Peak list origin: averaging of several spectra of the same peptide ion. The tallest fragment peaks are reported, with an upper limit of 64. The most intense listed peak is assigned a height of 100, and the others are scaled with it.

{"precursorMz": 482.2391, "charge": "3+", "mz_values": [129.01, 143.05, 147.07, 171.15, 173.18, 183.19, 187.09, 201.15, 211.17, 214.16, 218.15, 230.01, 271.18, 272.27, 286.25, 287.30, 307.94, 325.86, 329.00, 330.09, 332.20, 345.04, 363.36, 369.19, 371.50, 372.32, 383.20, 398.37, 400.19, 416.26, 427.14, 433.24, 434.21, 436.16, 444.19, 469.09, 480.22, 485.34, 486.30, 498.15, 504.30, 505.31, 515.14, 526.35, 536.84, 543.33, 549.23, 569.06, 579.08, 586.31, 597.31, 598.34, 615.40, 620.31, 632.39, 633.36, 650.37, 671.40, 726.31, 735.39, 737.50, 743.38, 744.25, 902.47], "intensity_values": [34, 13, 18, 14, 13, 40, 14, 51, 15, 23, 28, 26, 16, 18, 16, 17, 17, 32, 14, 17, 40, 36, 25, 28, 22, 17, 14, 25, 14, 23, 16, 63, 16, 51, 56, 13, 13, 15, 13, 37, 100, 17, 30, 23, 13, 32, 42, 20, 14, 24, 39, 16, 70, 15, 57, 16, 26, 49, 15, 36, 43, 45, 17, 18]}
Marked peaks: 147.07 = y1 +K, 218.15 = y2 +A, 332.20 = y3 +N, 433.24 = y4 +T, 504.30 = y5 +A, 632.39 = y6 +Q, 902.47 = y9 +AAQ, 214.16 = b2 +VN, 444.19 = b4 +DD, 543.33 = b5 +V, 427.14 = b4-NH3, 597.31 = b6-NH3, 398.37 = b8-H2O(2+), 586.31 = a6, 416.26 = y8(2+) or y4-NH3, 434.21 = y4 13C, 505.31 = y5 13C, 598.34 = b6-NH3 13C, 633.36 = y6 13C
Candidates:
1. VNDDVAAQQATNAK	0.60
2. VNN(+0.98)DVAAQQATNAK	0.30

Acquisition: Species sampled: Escherichia coli. The spectra were recorded with HCD fragmentation. Expect fragment mass errors of up to 0.5 m/z.